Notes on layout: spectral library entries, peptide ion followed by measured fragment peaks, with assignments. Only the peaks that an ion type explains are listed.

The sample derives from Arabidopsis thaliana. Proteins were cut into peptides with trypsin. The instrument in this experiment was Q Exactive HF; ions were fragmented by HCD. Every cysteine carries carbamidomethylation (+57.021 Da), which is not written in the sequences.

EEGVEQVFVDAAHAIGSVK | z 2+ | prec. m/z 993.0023
120.08 98 immonium F
129.10 250 y1-H2O
200.14 106 int. QV-CO
228.13 93 int. QV
258.11 121 int. EQ
286.14 124 int. EGV
316.11 124 b3
387.19 104 a4
390.24 362 y4
397.17 266 b4-H2O
415.18 259 b4
526.22 207 b5-H2O
574.36 109 y6
672.28 96 b6
711.42 112 y7
753.34 117 b7-H2O
771.35 265 b7
785.91 120 y15²⁺
853.49 231 y9
918.42 93 b8
968.51 470 y10
984.00 112 precursor-H2O²⁺
984.50 256 precursor-NH3²⁺
1067.59 384 y11
1214.65 999 y12
1313.73 299 y13
1441.79 117 y14
1570.81 198 y15
Conf.: 0.99